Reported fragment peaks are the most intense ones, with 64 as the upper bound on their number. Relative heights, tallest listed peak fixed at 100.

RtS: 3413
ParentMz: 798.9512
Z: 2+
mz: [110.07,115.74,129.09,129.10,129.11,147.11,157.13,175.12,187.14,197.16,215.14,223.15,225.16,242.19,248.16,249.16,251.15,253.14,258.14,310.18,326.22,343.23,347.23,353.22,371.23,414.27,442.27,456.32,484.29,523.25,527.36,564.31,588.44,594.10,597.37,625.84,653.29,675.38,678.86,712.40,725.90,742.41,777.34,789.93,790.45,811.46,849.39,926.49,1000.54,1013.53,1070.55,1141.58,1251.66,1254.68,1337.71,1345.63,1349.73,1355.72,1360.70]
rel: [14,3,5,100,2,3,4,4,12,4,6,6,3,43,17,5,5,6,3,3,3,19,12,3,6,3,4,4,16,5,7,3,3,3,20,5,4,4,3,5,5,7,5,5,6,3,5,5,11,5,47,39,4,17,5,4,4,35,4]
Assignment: LKTLAGSDVDIHVTK
How sure: very high
Molecular formula: C70H121N19O23 | Monoisotopic mass: 1595.8883 Da | Precursor error: -0.3 ppm | Explained intensity: 84% | Cleavages seen: 14 of 14 | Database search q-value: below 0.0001 | Organism: Nematostella vectensis | Order not shown by the fragments: none
Matched peaks: 110.07 -> immonium H | 129.10 -> y(1)-H2O | 147.11 -> y(1) | 187.14 -> TL-CO internal | 215.14 -> TL internal | 223.15 -> IH-CO internal | 225.16 -> b(2)-NH3 | 242.19 -> b(2) | 248.16 -> y(2) | 251.15 -> IH internal | 343.23 -> b(3) | 347.23 -> y(3) | 414.27 -> KTLA internal | 456.32 -> b(4) | 484.29 -> y(4) | 527.36 -> b(5) | 597.37 -> y(5) | 625.84 -> b(12)^2 | 675.38 -> b(13)^2 | 712.40 -> y(6) | 725.90 -> b(14)^2 | 742.41 -> y(14)^2 | 789.93 -> precursor-H2O^2 | 790.45 -> precursor-NH3^2 | 811.46 -> y(7) | 926.49 -> y(8) | 1000.54 -> b(10) | 1013.53 -> y(9) | 1070.55 -> y(10) | 1141.58 -> y(11) | 1254.68 -> y(12) | 1337.71 -> y(13)-H2O | 1349.73 -> b(13) | 1355.72 -> y(13)

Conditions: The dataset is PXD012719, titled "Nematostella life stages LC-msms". Taxon: Nematostella vectensis. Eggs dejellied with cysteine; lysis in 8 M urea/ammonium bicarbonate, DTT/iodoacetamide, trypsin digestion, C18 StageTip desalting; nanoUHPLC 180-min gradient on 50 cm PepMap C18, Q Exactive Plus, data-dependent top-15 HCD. Proteins were cut into peptides with trypsin. The experiment used HCD for fragmentation.